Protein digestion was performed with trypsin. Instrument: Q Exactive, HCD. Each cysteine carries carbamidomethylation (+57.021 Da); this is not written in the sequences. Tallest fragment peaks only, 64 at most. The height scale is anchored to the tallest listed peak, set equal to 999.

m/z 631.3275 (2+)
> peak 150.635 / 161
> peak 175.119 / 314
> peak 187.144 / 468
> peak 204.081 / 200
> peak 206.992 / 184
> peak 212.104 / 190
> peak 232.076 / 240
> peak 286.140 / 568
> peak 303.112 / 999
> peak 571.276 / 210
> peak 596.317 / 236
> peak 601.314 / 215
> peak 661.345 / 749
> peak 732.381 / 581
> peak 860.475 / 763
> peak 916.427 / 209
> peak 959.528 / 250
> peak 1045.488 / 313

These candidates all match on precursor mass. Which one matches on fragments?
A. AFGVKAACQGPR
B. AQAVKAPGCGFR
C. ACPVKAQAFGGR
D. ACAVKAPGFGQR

The answer is D, ACAVKAPGFGQR.

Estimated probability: 99%
Fragment ions:
  175.12 y1
  204.08 a2
  232.08 b2
  303.11 b3
  601.31 b6
  661.35 y6
  732.38 y7
  860.48 y8